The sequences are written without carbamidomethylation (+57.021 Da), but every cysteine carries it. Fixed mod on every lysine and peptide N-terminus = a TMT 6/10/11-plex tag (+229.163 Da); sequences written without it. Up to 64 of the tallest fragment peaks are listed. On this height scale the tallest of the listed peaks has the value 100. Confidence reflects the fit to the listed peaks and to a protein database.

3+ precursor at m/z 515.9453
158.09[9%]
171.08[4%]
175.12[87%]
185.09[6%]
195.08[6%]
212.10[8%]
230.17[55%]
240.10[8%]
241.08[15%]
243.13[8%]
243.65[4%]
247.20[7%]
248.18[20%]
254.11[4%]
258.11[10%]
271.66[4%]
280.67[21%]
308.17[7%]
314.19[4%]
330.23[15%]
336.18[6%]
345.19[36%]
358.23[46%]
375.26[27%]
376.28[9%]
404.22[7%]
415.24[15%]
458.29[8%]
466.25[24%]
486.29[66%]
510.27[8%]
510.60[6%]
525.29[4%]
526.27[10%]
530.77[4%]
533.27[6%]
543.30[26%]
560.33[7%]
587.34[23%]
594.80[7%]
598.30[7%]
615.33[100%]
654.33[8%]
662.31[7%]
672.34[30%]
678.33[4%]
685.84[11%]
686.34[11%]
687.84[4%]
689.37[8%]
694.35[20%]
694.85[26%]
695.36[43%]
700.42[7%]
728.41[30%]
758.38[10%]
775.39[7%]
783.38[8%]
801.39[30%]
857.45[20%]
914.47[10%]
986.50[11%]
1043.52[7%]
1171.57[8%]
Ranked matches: {"QQELEEQTRR": "very strong"}
PTMs: only the fixed ones
Elemental formula: C60[13C]4H109N20[15N]O23
Share of listed intensity explained: 71%
Bond coverage: 7 of 9
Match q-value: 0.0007
Neutral mass: 1544.814 Da
Specificity: one end was not made by the enzyme
Stretches of unproven order: Q7-R9
Peak labels: 158.09 (y1-NH3+); 175.12 (y1+); 230.17 (intact tag); 240.10 (int. QE-H2O); 243.13 (int. EL); 258.11 (int. QE); 271.66 (y4-H2O++); 280.67 (y4++); 314.19 (y2-NH3+); 330.23 (a1+); 336.18 (y5-H2O++); 345.19 (y5++); 358.23 (b1+); 415.24 (y3-NH3+); 458.29 (a2+); 466.25 (y7++); 486.29 (b2+); 510.27 (p-NH3+++); 530.77 (y8++); 543.30 (y4-NH3+); 560.33 (y4+); 587.34 (a3+); 594.80 (y9++); 598.30 (b3-NH3+); 615.33 (b3+); 672.34 (y5-NH3+); 689.37 (y5+); 700.42 (a4+); 728.41 (b4+); 801.39 (y6-NH3+); 857.45 (b5+); 914.47 (y7-NH3+); 986.50 (b6+); 1043.52 (y8-NH3+); 1171.57 (y9-NH3+)

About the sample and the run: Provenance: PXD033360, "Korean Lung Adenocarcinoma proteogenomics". Material from Homo sapiens was analysed. The sample: material: lung tissue; clinical group: never-smoker lung adenocarcinoma without EGFR or ALK alteration; extract: tryptic peptides, high-pH reversed-phase fraction, global proteome; fraction: 7. The peptides result from digestion with trypsin. Which instrument and fragmentation? Q Exactive and HCD.